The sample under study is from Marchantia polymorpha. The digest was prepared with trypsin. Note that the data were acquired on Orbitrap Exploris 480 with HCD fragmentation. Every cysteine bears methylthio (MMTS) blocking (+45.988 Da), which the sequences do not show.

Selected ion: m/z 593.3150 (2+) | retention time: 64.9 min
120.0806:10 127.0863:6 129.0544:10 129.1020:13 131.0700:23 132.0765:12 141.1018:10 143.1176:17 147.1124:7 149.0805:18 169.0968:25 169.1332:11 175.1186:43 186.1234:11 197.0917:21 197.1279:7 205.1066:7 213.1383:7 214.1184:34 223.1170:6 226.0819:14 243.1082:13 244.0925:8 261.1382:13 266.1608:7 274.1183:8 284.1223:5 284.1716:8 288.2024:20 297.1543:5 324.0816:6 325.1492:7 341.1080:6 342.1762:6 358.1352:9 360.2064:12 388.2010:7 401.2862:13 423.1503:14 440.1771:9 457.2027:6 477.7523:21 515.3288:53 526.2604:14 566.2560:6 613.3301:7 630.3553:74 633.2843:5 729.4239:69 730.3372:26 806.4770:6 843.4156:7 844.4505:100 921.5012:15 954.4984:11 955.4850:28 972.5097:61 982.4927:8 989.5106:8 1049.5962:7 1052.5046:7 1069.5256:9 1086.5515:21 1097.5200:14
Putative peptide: VNQDVDNLLR, probability 99%
Modifications: none | Chemical formula: C49H84N16O18 | Theoretical neutral mass: 1184.6149 Da | Mass error: +0.4 ppm | Intensity explained: 61% | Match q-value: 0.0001
Marked peaks:
y1	175.1186
a2	186.1234
b2-NH3	197.0917
b2	214.1184
int NQ	243.1082
int QD	244.0925
y2	288.2024
b3-NH3	325.1492
b3	342.1762
int NQD	358.1352
y3	401.2862
b4-NH3	440.1771
b4	457.2027
y8-H2O++	477.7523
y4	515.3288
y5-NH3	613.3301
y5	630.3553
y6	729.4239
y7	844.4505
y8-H2O	954.4984
y8-NH3	955.4850
y8	972.5097
y9-NH3	1069.5256
y9	1086.5515